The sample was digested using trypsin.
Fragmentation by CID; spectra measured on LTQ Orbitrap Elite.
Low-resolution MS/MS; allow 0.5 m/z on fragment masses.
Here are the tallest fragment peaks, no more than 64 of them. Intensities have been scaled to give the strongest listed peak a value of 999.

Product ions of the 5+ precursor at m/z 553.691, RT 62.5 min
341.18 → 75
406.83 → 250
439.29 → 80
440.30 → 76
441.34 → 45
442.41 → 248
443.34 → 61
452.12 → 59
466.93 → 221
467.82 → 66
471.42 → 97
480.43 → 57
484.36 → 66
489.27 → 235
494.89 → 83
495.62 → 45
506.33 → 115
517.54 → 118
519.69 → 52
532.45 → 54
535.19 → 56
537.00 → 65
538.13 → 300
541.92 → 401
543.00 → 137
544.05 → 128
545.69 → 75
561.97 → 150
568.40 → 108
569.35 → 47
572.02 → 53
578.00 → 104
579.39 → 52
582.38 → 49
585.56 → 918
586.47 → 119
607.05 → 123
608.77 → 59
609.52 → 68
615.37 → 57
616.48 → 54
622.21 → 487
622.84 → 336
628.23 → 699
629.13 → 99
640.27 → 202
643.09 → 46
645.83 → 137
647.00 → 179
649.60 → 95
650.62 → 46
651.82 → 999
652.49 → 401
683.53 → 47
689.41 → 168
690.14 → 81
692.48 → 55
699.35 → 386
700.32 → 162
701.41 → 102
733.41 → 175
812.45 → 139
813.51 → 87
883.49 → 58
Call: LGK[+42.0106]VQMLAQAAEEHPLHGGTGIAHTR [fair, 70%] / [+42.0106]-LGKVQMLAQAAEEHPLHGGTGIAHTR [speculative, 25%]
Too few site-determining ions to place the modification firmly.
Neutral mass: 2763.419 Da
Interpreted peaks for the leading candidate: 484.36 (y4) | 538.13 (y15 3+) | 585.56 (y17 3+) | 628.23 (y18 3+) | 341.18 (b3) | 568.40 (b5) | 699.35 (b6) | 883.49 (b8) | 442.41 (b8 2+) | 506.33 (b9 2+) | 541.92 (b10 2+) | 406.83 (b7 2+ or y8 2+) | 651.82 (y19 3+ or b18 3+) | 812.45 (y8 or b7) | 569.35 (b5 isotope) | 700.32 (b6 isotope)